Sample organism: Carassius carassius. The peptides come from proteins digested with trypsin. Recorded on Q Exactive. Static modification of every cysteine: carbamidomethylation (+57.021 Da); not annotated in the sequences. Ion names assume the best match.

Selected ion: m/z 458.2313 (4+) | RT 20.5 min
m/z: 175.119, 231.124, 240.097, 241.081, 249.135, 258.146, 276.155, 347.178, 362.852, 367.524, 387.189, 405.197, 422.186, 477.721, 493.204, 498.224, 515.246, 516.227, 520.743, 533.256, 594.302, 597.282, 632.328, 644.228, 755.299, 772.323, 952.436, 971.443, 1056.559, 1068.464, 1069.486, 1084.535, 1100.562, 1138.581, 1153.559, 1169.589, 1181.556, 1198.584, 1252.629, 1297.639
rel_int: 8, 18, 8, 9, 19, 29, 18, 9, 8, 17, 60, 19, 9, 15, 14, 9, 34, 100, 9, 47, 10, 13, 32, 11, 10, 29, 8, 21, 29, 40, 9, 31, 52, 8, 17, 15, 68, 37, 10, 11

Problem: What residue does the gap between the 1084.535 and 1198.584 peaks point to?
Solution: It works out to 114.049, which fits asparagine (N) (residue mass 114.043).

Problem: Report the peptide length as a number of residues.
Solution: It contains 15 residues.

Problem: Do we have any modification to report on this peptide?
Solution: No.

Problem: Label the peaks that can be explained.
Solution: b2-17 (249.14), y2-18 (258.15), y2 (276.16), y3-18 (387.19), y3 (405.20), b8-17^2+ (477.72), b4-17 (493.20), y4-18 (515.25), y4-17 (516.23), y4 (533.26), y5 (632.33), b6-17 (755.30), b6 (772.32), b8 (971.44), b9 (1084.54), b10-17 (1181.56), b10 (1198.58), b11 (1297.64)

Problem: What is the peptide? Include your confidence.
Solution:
* KHEDFDKAINVQEEK (prob. 0.99)

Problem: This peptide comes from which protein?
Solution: Spectrin alpha chain, non-erythrocytic 1 isoform X1 (sptan1, A0A6P6IX35, Carassius auratus), residues 1489 to 1503 (other genes whose proteins hold it: 3).

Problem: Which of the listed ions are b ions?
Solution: b6, b8, b9, b10 and b11.

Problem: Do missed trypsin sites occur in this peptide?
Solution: Missed cleavage count: 2; located after K1 and K7.

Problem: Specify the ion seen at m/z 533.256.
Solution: m/z: 533.256 | Ion: y4 | Description: the last 4 residues (QEEK), charge 1+